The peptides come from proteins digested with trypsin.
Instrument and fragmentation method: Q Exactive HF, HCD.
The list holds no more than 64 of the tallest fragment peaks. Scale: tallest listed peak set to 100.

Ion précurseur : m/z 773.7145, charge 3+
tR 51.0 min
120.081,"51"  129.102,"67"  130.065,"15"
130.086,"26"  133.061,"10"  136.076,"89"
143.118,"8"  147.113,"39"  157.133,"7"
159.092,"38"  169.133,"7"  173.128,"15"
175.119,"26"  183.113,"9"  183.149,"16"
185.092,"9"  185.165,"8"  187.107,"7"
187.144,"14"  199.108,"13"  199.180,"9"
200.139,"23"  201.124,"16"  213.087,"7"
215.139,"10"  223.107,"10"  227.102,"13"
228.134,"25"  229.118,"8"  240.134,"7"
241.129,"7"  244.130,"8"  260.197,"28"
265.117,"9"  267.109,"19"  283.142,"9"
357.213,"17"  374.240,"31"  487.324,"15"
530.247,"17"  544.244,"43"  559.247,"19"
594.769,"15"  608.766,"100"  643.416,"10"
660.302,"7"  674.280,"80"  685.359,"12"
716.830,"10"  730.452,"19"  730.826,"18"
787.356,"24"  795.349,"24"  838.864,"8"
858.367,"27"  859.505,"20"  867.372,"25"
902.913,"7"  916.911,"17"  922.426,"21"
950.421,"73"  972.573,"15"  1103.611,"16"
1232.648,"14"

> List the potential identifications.
1. TREGN(deam)DLYHEMIESGVINLK (confidence 0.90)

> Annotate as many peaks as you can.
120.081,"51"[?]  129.102,"67"[y1-H2O]  130.065,"15"[?]
130.086,"26"[y1-NH3]  133.061,"10"[?]  136.076,"89"[immonium Y]
143.118,"8"[?]  147.113,"39"[y1]  157.133,"7"[?]
159.092,"38"[?]  169.133,"7"[?]  173.128,"15"[?]
175.119,"26"[?]  183.113,"9"[?]  183.149,"16"[?]
185.092,"9"[?]  185.165,"8"[?]  187.107,"7"[?]
187.144,"14"[?]  199.108,"13"[?]  199.180,"9"[?]
200.139,"23"[internal IN-CO]  201.124,"16"[internal DL-CO]  213.087,"7"[?]
215.139,"10"[?]  223.107,"10"[?]  227.102,"13"[?]
228.134,"25"[internal IN]  229.118,"8"[internal DL]  240.134,"7"[?]
241.129,"7"[b2-NH3]  244.130,"8"[internal SGV]  260.197,"28"[y2]
265.117,"9"[?]  267.109,"19"[internal HE]  283.142,"9"[?]
357.213,"17"[y3-NH3]  374.240,"31"[y3]  487.324,"15"[y4]
530.247,"17"[?]  544.244,"43"[b9^2+]  559.247,"19"[b5]
594.769,"15"[?]  608.766,"100"[b10^2+]  643.416,"10"[y6]
660.302,"7"[?]  674.280,"80"[b6]  685.359,"12"[y12^2+]
716.830,"10"[?]  730.452,"19"[y7]  730.826,"18"[b12^2+]
787.356,"24"[b7]  795.349,"24"[b13^2+]  838.864,"8"[b14^2+]
858.367,"27"[b15-H2O^2+]  859.505,"20"[?]  867.372,"25"[b15^2+]
902.913,"7"[?]  916.911,"17"[b16^2+]  922.426,"21"[a8]
950.421,"73"[b8]  972.573,"15"[y9]  1103.611,"16"[y10]
1232.648,"14"[y11]